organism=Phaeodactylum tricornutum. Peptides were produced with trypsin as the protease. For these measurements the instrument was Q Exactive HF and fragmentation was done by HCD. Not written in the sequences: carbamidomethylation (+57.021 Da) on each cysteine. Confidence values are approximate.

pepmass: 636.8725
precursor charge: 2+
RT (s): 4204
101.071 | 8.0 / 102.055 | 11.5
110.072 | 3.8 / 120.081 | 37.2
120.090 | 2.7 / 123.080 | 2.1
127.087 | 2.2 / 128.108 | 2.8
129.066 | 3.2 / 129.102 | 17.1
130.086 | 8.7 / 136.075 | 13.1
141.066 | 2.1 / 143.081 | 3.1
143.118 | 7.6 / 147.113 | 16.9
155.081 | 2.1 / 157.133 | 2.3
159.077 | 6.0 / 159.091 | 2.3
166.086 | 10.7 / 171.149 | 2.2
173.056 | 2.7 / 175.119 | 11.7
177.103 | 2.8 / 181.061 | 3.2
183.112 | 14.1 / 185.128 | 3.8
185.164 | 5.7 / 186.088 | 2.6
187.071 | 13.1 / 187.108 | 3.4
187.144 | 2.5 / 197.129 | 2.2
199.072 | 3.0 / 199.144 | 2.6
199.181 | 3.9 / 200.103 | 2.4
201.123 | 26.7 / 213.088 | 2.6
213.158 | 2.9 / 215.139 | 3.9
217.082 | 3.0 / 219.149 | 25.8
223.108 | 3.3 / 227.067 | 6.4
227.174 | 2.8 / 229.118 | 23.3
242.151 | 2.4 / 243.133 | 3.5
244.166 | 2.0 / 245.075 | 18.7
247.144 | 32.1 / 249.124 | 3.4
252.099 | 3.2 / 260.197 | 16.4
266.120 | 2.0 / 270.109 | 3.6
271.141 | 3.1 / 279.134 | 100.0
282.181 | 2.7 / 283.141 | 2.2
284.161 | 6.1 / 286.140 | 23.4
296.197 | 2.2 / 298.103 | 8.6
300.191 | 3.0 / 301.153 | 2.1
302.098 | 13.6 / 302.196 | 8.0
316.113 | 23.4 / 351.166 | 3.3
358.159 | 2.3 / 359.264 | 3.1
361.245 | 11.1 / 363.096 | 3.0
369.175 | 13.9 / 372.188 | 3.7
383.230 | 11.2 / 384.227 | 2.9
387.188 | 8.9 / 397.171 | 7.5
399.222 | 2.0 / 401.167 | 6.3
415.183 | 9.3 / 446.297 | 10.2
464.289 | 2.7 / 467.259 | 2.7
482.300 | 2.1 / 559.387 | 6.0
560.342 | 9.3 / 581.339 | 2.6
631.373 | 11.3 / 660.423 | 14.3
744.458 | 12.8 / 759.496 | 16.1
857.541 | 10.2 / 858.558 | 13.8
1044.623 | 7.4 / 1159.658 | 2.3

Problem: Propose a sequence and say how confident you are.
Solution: LDGEVVTLSVIK
ID confidence: 99%
Alternatives: none in contention

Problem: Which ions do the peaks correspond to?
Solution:
102.055	Imm-E
129.102	y1-18
130.086	y1-17
147.113	y1
201.123	a2
229.118	b2
260.197	y2
282.181	internal-VVT-18
286.140	b3
300.191	internal-VVT
302.098	internal-DGE
359.264	y3
387.188	a4
397.171	b4-18
401.167	internal-DGEV
415.183	b4
446.297	y4
559.387	y5
660.423	y6
759.496	y7
858.558	y8
1044.623	y10
1159.658	y11

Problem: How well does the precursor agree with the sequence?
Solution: m/z (calc) = 636.8741; error = -2.5 ppm.

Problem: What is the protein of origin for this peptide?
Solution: Pyruvate kinase (PK4a, B7FZG0), residues 11 to 22.

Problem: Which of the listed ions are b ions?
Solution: b2, b3 and b4.